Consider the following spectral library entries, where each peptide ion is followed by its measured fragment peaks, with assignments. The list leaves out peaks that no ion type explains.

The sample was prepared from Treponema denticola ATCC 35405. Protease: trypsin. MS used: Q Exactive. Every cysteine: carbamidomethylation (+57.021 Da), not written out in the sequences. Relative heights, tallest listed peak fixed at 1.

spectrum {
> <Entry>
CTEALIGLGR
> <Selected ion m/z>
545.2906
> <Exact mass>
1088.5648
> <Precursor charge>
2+
ProductMz    I(rel) annotation
=============================
  133.043      0.51        a1
  143.118      0.10 IG-CO internal
  158.092      0.19    y1-NH3
  171.113      0.10 IG internal
  175.119      0.44        y1
  185.129      0.09 AL internal
  201.087      0.20 EA internal
  203.103      0.09 TE-CO internal
  213.087      0.09 TE-H2O internal
  215.114      0.28    y2-NH3
  231.098      0.10 TE internal
  232.141      0.18        y2
  234.091      0.59        a2
  244.075      0.44    b2-H2O
  262.086      0.45        b2
  284.198      0.11 LIG internal
  302.134      0.17 TEA internal
  314.171      0.09 EAL internal
  345.225      0.11        y3
  373.118      0.43    b3-H2O
  385.218      0.16    y4-NH3
  391.127      0.39        b3
  402.246      0.99        y4
  444.156      0.10    b4-H2O
  462.166      0.22        b4
  498.305      0.10    y5-NH3
  515.330      0.92        y5
  628.413      0.70        y6
  699.451      1.00        y7
  810.485      0.15    y8-H2O
  828.494      0.98        y8
  929.539      0.25        y9
}
Assignment confidence: very strong, 99%

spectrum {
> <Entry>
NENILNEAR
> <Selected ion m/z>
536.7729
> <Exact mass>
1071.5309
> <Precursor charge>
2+
ProductMz    I(rel) annotation
=============================
  158.092      0.20    y1-NH3
  175.119      0.52        y1
  216.098      0.49        a2
  226.082      0.32    b2-H2O
  227.066      0.22    b2-NH3
  244.093      0.71        b2
  246.156      0.63        y2
  358.136      0.27        b3
  375.200      0.12        y3
  489.241      0.45        y4
  585.299      0.16    y5-NH3
  602.325      1.00        y5
  715.413      0.38        y6
  829.452      0.70        y7
}
Assignment confidence: very strong, 99%

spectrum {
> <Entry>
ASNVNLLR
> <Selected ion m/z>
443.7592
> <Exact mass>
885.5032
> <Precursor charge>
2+
ProductMz    I(rel) annotation
=============================
  131.082      0.33        a2
  141.066      0.08    b2-H2O
  158.094      0.11    y1-NH3
  159.076      0.24        b2
  175.119      0.74        y1
  186.124      0.24 NV-CO internal
  200.139      0.11 NL-CO internal
  202.082      0.19 SN internal
  214.119      0.21 NV internal
  228.134      0.12 NL internal
  255.108      0.07    b3-H2O
  271.176      0.18    y2-NH3
  273.120      0.11        b3
  288.203      0.22        y2
  327.203      0.05 VNL internal
  328.162      0.10 NVN internal
  341.218      0.05 NLL internal
  384.261      0.07    y3-NH3
  401.287      0.32        y3
  498.304      0.23    y4-NH3
  515.330      1.00        y4
  614.399      0.50        y5
  711.415      0.19    y6-NH3
  728.442      0.46        y6
  798.448      0.12    y7-NH3
  815.472      0.16        y7
}
Assignment confidence: very strong, 99%

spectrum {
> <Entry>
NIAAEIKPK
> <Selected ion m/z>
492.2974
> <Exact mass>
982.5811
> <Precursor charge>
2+
ProductMz    I(rel) annotation
=============================
  129.102      0.84    y1-H2O
  130.086      0.09    y1-NH3
  147.113      0.14        y1
  200.139      1.00        a2
  211.107      0.03    b2-NH3
  226.155      0.09    y2-H2O
  228.134      0.20        b2
  244.165      0.24        y2
  272.124      0.47 AAE internal
  282.144      0.03    b3-NH3
  299.171      0.07        b3
  314.172      0.03 AEI internal
  372.261      0.10        y3
  385.208      0.11 IAAE internal
  485.345      0.05        y4
  614.387      0.03        y5
  685.424      0.07        y6
  756.461      0.16        y7
}
Assignment confidence: very strong, 99%